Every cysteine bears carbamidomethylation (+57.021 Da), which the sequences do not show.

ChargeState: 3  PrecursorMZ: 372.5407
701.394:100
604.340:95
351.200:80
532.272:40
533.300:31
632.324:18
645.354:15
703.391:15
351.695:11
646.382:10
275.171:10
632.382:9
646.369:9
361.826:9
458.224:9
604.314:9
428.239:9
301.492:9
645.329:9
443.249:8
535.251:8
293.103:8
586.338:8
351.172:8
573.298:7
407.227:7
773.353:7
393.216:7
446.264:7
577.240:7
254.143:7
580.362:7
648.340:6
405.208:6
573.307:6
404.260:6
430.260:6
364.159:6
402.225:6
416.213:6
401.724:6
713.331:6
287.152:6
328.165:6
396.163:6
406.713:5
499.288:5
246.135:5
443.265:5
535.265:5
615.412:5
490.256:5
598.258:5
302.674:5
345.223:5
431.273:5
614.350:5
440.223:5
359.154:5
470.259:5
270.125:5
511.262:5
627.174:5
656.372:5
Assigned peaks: 404.260 (y3), 533.300 (y4), 604.340 (y5), 302.674 (y5++), 701.394 (y6), 351.200 (y6++), 401.724 (y7++), 428.239 (y8-H2O++)
Best candidate: EIATPAETRK
Assignment confidence: very strong
Mods: none | Molecular formula: C47H82N14O17 | Matched intensity: 43% | Bond coverage: 5 of 9 | Protein: 3-keto-5-aminohexanoate cleavage protein (NEF87_002601, A0ABY6HS27) | Precursor neutral mass: 1114.600 Da

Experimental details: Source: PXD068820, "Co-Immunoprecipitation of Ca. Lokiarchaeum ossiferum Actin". The origin of the sample is Candidatus Lokiarchaeum ossiferum. Conditions of this sample: material: formaldehyde-crosslinked cell lysate; treatment: anti-Lokiactin antibody pull-down; extract: immunoprecipitation, on-bead digest. Digest: trypsin. Instrument for these spectra: timsTOF HT.